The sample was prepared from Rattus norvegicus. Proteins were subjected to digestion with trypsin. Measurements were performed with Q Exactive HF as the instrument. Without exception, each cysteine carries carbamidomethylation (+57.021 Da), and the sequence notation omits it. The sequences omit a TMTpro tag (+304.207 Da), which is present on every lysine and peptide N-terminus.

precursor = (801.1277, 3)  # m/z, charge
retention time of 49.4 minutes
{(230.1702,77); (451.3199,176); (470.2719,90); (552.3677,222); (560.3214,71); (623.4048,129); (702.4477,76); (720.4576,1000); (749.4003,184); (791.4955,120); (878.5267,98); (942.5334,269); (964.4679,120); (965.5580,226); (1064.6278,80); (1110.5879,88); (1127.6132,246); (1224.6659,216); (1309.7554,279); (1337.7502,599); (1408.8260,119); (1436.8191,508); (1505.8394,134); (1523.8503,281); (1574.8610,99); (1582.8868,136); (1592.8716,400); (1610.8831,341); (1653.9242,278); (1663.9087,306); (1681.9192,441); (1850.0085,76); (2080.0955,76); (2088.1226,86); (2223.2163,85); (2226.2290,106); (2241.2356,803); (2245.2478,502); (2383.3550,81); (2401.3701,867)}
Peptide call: ATPRPDANPLVSSAPATK [secure]
Bonds covered: 12 of 17
Measured neutral mass: 2400.361 Da
Explained peaks:
y(1): 451.3199
y(2): 552.3677
y(3): 623.4048
y(4)-H2O: 702.4477
y(4): 720.4576
y(5): 791.4955
y(6): 878.5267
b(6): 942.5334
y(7): 965.5580
y(8): 1064.6278
b(8)-NH3: 1110.5879
b(8): 1127.6132
b(9): 1224.6659
a(10): 1309.7554
b(10): 1337.7502
a(11): 1408.8260
b(11): 1436.8191
b(12)-H2O: 1505.8394
b(12): 1523.8503
y(13): 1574.8610
a(13): 1582.8868
b(13)-H2O: 1592.8716
b(13): 1610.8831
y(14)-H2O: 1653.9242
b(14)-H2O: 1663.9087
b(14): 1681.9192
b(16): 1850.0085
p: 2401.3701